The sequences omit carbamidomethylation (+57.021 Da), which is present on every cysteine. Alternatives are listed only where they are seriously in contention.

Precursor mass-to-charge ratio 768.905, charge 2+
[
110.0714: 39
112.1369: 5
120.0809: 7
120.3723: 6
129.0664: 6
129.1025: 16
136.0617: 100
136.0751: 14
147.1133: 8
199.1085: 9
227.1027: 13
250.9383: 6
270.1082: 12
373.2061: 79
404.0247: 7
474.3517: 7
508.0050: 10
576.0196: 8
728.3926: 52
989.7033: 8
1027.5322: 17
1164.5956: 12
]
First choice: RETLLDAVEHPEK
How sure: probable, 90%
Chemical formula: C66H109N19O23
Cleavages seen: 4 of 12
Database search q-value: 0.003
Stretches of unproven order: R1-D6, A7-E9, P11-E12
Annotation: y3+ at 373.2061 | b6+ at 728.3926 | imm(H) at 110.0714 | b9+ at 1027.5322 | y1-H2O+ at 129.1025 | internal PE at 227.1027 | b10+ at 1164.5956 | internal PE-CO at 199.1085 | y1+ at 147.1133

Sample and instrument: The sample was digested using trypsin.